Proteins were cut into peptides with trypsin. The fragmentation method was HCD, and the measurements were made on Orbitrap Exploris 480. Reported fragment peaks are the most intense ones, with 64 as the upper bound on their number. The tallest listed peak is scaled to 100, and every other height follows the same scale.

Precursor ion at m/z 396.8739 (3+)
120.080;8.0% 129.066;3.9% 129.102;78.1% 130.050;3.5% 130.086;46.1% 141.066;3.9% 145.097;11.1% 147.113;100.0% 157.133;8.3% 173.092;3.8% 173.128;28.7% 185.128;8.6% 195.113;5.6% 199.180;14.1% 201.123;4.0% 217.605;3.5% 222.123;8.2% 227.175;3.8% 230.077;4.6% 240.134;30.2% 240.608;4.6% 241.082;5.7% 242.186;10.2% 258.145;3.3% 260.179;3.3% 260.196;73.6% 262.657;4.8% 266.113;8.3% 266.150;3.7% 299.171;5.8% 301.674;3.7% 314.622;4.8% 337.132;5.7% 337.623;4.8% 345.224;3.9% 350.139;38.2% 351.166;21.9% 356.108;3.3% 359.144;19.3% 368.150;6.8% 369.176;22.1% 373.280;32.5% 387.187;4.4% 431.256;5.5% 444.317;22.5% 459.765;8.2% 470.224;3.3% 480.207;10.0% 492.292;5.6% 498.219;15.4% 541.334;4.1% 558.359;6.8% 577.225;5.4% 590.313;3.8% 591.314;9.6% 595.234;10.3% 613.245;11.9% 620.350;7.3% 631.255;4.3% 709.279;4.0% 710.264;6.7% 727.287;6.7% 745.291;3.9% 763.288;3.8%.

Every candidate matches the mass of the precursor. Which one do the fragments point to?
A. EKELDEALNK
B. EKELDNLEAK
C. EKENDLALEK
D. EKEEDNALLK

D, which is EKEEDNALLK. Count of matched b and y ions: 3 for A, 3 for B, 3 for C and 9 for D.

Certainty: 0.99
Fragment annotation: 129.102 is y1-H2O | 130.086 is y1-NH3 | 147.113 is y1 | 157.133 is int. AL-CO | 185.128 is int. AL | 199.180 is int. LL-CO | 227.175 is int. LL | 230.077 is int. DN | 240.134 is b2-H2O | 242.186 is y2-H2O | 258.145 is b2 | 260.196 is y2 | 299.171 is int. NAL | 369.176 is b3-H2O | 373.280 is y3 | 387.187 is b3 | 444.317 is y4 | 498.219 is b4-H2O | 541.334 is y5-NH3 | 558.359 is y5 | 613.245 is b5-H2O | 631.255 is b5 | 727.287 is b6-H2O | 745.291 is b6